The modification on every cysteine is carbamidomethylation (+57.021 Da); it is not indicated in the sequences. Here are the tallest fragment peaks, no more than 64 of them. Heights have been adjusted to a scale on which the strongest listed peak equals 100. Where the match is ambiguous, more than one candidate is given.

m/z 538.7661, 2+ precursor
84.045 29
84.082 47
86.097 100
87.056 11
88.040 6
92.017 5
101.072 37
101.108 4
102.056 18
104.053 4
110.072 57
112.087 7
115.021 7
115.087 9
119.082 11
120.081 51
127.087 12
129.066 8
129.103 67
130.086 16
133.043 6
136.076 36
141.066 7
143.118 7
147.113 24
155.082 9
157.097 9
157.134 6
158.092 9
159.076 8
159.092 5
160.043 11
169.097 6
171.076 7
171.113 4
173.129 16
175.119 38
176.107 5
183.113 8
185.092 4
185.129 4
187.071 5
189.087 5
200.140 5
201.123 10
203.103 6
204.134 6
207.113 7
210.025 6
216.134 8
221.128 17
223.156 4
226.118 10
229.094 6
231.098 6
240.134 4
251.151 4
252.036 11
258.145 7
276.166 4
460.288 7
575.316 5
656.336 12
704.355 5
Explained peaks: imm(E-H2O) = 84.045 | imm(L/I) = 86.097 | imm(D) = 88.040 | imm(E) = 102.056 | imm(R-NH3) = 112.087 | a2+ = 129.103 | b2+ = 157.097 | y1-NH3+ = 158.092 | y1+ = 175.119 | b3-H2O+ = 240.134 | b3+ = 258.145 | y2+ = 276.166 | y4+ = 460.288 | y5+ = 575.316 | y6+ = 704.355
Candidate peptides:
  VGTDEDALTR (confident)
Calculated monoisotopic mass: 1075.5146 Da
Matched intensity: 35%
Cleavages seen: 7 of 9
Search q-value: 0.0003

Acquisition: Taxonomy: Glycine max. Proteins were digested with trypsin. Instrument of acquisition: Q Exactive.